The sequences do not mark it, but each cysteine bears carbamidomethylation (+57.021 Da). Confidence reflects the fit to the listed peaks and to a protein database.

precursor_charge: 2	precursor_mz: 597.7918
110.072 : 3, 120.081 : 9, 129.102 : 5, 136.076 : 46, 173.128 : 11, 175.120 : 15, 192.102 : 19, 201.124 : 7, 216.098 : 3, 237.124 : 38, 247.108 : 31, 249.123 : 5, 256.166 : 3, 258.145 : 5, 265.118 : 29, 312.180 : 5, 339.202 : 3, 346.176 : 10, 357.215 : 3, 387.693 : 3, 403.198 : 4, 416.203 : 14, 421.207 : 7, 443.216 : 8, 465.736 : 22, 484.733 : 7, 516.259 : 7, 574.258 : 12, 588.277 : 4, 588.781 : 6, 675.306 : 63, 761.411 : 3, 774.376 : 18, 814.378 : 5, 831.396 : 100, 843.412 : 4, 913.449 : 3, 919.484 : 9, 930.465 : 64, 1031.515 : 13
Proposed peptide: YTVGVTMMHR
ID confidence: 99%
Mods: none | Chemical formula: C51H83N15O14S2 | Theoretical neutral mass: 1193.5685 Da | Share of listed intensity explained: 89% | Backbone bonds with an ion: 9 of 9 | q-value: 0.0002 | Protein match: Serpin H1 (Serpinh1, P19324) | Location: 229-238 | Observed mass: 1193.569 Da | Specificity: one end was not made by the enzyme | Residues whose order the peaks leave open: none
Peak labels:
110.072 : 3 (imm. H), 120.081 : 9 (unknown), 129.102 : 5 (unknown), 136.076 : 46 (imm. Y), 173.128 : 11 (int. TV-CO), 175.120 : 15 (y1), 192.102 : 19 (unknown), 201.124 : 7 (int. TV), 216.098 : 3 (unknown), 237.124 : 38 (a2), 247.108 : 31 (b2-H2O), 249.123 : 5 (unknown), 256.166 : 3 (int. VGV), 258.145 : 5 (int. TVG), 265.118 : 29 (b2), 312.180 : 5 (y2), 339.202 : 3 (unknown), 346.176 : 10 (b3-H2O), 357.215 : 3 (int. TVGV), 387.693 : 3 (y6^2), 403.198 : 4 (b4-H2O), 416.203 : 14 (y7^2), 421.207 : 7 (b4), 443.216 : 8 (y3), 465.736 : 22 (y8^2), 484.733 : 7 (unknown), 516.259 : 7 (y9^2), 574.258 : 12 (y4), 588.277 : 4 (unknown), 588.781 : 6 (precursor-H2O^2), 675.306 : 63 (y5), 761.411 : 3 (unknown), 774.376 : 18 (y6), 814.378 : 5 (y7-NH3), 831.396 : 100 (y7), 843.412 : 4 (unknown), 913.449 : 3 (y8-NH3), 919.484 : 9 (unknown), 930.465 : 64 (y8), 1031.515 : 13 (y9)

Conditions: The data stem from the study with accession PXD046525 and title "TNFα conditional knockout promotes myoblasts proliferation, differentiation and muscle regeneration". Material from Mus musculus was analysed. The sample was digested using trypsin. Recorded with HCD fragmentation (instrument: Orbitrap Exploris 480).